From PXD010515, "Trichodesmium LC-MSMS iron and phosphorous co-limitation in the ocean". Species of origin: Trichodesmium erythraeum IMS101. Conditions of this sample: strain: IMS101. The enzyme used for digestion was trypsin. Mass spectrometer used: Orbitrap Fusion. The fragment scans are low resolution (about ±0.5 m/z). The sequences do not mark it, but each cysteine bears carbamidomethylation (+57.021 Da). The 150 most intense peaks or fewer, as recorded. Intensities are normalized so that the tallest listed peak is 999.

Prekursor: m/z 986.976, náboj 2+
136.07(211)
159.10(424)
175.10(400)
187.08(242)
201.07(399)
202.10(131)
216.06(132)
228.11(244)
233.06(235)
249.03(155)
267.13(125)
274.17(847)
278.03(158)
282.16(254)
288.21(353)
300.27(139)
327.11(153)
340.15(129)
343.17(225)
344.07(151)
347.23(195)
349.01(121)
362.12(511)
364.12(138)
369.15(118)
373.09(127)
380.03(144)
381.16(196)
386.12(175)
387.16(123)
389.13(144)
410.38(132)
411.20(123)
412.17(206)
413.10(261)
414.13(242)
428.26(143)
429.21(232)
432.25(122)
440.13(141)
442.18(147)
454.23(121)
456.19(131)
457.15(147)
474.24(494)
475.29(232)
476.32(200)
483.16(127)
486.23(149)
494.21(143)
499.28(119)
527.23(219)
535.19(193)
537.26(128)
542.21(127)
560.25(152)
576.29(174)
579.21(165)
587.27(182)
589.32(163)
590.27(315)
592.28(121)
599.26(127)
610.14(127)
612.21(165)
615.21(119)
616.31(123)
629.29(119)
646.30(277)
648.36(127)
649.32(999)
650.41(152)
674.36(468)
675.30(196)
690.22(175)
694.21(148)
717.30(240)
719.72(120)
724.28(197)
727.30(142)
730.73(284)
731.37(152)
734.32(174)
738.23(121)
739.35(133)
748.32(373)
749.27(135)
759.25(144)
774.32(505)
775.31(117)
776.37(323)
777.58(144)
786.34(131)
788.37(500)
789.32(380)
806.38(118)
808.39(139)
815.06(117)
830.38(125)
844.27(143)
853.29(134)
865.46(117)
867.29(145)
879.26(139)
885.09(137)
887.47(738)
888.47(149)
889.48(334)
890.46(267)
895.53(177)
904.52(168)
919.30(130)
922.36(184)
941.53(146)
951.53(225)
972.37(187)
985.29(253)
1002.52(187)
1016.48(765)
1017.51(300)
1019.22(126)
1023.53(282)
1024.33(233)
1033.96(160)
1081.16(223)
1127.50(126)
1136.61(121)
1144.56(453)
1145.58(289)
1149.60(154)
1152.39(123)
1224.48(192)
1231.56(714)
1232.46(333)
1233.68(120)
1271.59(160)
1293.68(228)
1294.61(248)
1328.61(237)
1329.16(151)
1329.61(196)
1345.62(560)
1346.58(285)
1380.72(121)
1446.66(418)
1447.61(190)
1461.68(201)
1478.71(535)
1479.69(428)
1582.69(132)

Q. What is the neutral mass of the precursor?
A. 1971.937 Da, the result of (m/z minus 1.00728) times 2.

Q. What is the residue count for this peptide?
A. Length: 16 residues.

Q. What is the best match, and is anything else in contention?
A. YSEFTNSQEVNSIWLR (99%)

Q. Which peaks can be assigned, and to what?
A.
imm W 159.10
y1 175.10
b2-H2O 233.06
y2 288.21
b3-H2O 362.12
b3 380.03
y3-H2O 456.19
y3 474.24
b4 527.23
y4 587.27
b5-H2O 610.14
y10 2+ 616.31
y5 674.36
y5 isotope 675.30
b6-H2O 724.28
y6 788.37
y7 887.47
y7 isotope 888.47
y8 1016.48
y8 isotope 1017.51
y9-NH3 1127.50
y9 1144.56
y9 isotope 1145.58
y10 1231.56
y10 isotope 1232.46
y11-NH3 1328.61
y11 1345.62
y11 isotope 1346.58
y12 1446.66
y12 isotope 1447.61